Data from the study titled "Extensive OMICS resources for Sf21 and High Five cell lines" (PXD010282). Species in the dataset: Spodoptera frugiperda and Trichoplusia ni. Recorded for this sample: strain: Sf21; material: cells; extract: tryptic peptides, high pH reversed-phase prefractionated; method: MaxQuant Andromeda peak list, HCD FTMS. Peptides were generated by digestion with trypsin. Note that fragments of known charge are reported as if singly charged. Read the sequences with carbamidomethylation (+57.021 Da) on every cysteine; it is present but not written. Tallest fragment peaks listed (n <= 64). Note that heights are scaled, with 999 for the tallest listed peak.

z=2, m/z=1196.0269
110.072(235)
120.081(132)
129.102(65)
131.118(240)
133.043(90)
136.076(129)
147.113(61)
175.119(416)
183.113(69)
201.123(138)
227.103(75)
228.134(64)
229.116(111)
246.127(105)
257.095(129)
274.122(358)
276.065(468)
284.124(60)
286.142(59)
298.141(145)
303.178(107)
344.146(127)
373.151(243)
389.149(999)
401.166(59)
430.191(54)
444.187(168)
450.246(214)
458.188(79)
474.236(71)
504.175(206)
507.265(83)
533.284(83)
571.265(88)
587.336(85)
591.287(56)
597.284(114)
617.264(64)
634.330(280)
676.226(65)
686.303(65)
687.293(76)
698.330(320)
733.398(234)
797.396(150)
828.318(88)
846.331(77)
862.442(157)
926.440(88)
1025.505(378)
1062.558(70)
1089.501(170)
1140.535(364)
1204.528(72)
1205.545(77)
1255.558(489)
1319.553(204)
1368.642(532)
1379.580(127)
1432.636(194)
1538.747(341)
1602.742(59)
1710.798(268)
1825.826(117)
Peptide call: ICDLDGDGLLDDYEVTM[+15.9949]FQR (confidence 99%)
Modifications: oxidation on M17 | Elemental formula: C101H155N25O38S2 | Calculated mass: 2390.0406 Da | Precursor error: -0.6 ppm | From protein: Mitochondrial Rho GTPase (LOC118266688, A0A2H1VAL5) | Residues: 200-219 | Species: Spodoptera frugiperda | Neutral mass: 2390.039 Da
Peak labels:
389.149 → b3
1368.642 → y11-CH4SO
1255.558 → y10-CH4SO
175.119 → y1
1025.505 → y8-CH4SO
1140.535 → y9-CH4SO
274.122 → b2
1538.747 → y13-CH4SO
698.330 → y5
634.330 → y5-CH4SO
1710.798 → y15-CH4SO
733.398 → y6-CH4SO
450.246 → y3
504.175 → internal-CDLD
1319.553 → y10
1432.636 → y11
1089.501 → y8
862.442 → y7-CH4SO
797.396 → y6
120.081 → imm(F)
136.076 → imm(Y)
344.146 → internal-DLD
1825.826 → y16-CH4SO
597.284 → y4
303.178 → y2
246.127 → a2
133.043 → imm(C(cam))
828.318 → b8-H2O
926.440 → y7
533.284 → y4-CH4SO
846.331 → b8
1204.528 → y9
617.264 → b5
286.142 → internal-LDG
1602.742 → y13
401.166 → internal-DLDG